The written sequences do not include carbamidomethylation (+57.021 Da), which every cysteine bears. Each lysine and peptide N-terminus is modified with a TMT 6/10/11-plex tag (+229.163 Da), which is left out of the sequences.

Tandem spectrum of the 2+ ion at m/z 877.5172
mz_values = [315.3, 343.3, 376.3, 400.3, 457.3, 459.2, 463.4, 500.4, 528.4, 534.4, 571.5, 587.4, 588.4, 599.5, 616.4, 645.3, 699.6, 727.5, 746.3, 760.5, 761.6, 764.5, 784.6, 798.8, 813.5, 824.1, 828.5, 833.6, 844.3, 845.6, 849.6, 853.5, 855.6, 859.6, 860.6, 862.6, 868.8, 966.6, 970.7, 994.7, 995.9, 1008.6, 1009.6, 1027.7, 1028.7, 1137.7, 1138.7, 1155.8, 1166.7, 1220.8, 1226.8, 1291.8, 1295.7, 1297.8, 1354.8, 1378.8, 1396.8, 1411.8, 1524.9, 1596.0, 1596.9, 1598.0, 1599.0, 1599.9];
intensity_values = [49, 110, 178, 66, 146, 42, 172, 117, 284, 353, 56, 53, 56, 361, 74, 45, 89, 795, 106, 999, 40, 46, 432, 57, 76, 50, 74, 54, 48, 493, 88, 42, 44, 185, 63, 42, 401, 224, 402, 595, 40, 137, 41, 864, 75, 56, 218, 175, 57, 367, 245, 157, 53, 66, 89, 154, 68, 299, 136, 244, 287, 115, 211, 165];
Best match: LGGAAQGPLPEASK (0.99)
Calculated mass: 1753.0140 Da
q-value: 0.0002
Protein match: Histone-lysine N-methyltransferase, H3 lysine-79 specific (DOT1L, Q8TEK3)
Protein positions: 1012-1025
Protein's organism: Homo sapiens
Neutral mass: 1753.020 Da
Annotation: y1 at 376.3, y2 at 463.4, y3 at 534.4, y5 at 760.5, y7 at 970.7, y8 at 1027.7, y9 at 1155.8, y10 at 1226.8, y11 at 1297.8, y12 at 1354.8, y13 at 1411.8, b1 at 343.3, b2 at 400.3, b3 at 457.3, b4 at 528.4, b5 at 599.5, b6 at 727.5, b7 at 784.6, b9 at 994.7, b11 at 1220.8, b12 at 1291.8, b13 at 1378.8, y6-18 at 855.6, y9-18 at 1137.7, y9-17 at 1138.7, a1 at 315.3, a4 at 500.4, a5 at 571.5, a6 at 699.6, a9 at 966.6, p-18^2 at 868.8, y5+i at 761.6, y8+i at 1028.7

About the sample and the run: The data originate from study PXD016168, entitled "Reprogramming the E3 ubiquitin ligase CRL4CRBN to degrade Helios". Material from Homo sapiens was analysed. Recorded for this sample: run type: fraction series; strain: Jurkat; material: cells; health: T-cell acute lymphoblastic leukemia cell line; time: 4 hours; tmt channels: vehicle (DMSO) x3, ALV1 1 µM, ALV2 1 µM; fraction: 15. The protein sample was treated with trypsin for digestion. Instrument and fragmentation method: Orbitrap Fusion Lumos, CID. Fragments were measured at unit resolution, so match them within 0.5 m/z.